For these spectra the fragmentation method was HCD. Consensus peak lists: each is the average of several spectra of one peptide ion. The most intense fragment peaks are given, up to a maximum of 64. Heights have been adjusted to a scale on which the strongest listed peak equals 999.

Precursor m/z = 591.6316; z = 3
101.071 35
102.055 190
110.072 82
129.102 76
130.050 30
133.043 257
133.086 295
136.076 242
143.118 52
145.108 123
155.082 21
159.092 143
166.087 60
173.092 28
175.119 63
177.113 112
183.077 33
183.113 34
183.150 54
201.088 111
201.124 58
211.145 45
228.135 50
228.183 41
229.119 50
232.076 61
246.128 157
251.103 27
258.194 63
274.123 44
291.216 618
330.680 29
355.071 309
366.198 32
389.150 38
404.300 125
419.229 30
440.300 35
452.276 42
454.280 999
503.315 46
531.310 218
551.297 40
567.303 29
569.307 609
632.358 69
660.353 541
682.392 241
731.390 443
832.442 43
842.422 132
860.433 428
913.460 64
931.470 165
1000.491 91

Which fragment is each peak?
y1 +K[+144.1021] at 291.22 | y2 +Y at 454.28 | y3 +D at 569.31 | y4 +I at 682.39 | y5 +C[+57.0215] at 842.42 | y6 +A at 913.46 | b1 +[+144.1021]-I at 258.19 | b3 +C[+57.0215]L at 531.31 | b4 +E at 660.35 | b5 +A at 731.39 | b6 +E at 860.43 | b7 +A at 931.47 | y3-H2O at 551.30 | a3 at 503.32 | a4 at 632.36 | a6 at 832.44 | internal EA-CO at 173.09 | internal EA-H2O at 183.08 | internal EA at 201.09 | internal ID-CO at 201.12 | internal ID at 229.12 | internal AC[+57.0215] at 232.08 | internal C[+57.0215]L-CO at 246.13 | internal C[+57.0215]L at 274.12 | internal C[+57.0215]ID at 389.15 | imm(E) at 102.06 | imm(C(cam)) at 133.04 | imm(Y) at 136.08 | cleaved tag at 145.11

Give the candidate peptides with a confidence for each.
[+144.1021]-IC[+57.0215]LEAEAC[+57.0215]IDYK[+144.1021]
Conf.: almost certain
Close rivals: -